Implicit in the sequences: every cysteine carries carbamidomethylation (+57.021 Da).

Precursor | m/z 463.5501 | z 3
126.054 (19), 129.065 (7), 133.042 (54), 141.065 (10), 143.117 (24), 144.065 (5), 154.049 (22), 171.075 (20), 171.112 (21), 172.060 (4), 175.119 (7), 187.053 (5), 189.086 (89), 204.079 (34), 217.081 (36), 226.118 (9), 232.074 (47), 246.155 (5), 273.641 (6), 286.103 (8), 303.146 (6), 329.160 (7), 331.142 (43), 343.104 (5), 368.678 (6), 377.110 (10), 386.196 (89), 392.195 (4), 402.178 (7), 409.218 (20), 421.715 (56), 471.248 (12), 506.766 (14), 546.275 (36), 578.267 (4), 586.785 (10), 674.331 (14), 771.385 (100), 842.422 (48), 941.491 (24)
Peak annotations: 175.119: y1; 246.155: y2; 409.218: y3; 546.275: y4; 273.641: y4^2+; 674.331: y5; 771.385: y6; 386.196: y6^2+; 842.422: y7; 421.715: y7^2+; 941.491: y8; 471.248: y8^2+; 506.766: y9^2+; 586.785: y10^2+; 217.081: b2; 377.110: b3; 392.195: y3-NH3; 329.160: y5-NH3^2+; 578.267: y10-NH3^2+; 189.086: a2; 143.117: internal AV-CO; 171.112: internal AV; 204.079: internal CA-CO; 226.118: internal PQ; 232.074: internal CA; 331.142: internal CAV; 402.178: internal CAVA; 133.042: immonium C(cam)
Sequences that fit:
1) SECAVAPQHYAR	high, 99%
Mods: only the fixed ones
Chemical formula: C58H89N19O19S
Cleavages seen: 10 of 11
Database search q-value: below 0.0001
Observed mass: 1387.628 Da

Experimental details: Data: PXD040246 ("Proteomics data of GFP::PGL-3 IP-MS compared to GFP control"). The sample was taken from Caenorhabditis elegans. Experimental condition: material: embryos; treatment: heat stress (26 °C); extract: GFP-Trap immunoprecipitation. The enzyme used for digestion was trypsin. Acquisition: HCD on Orbitrap Exploris 480.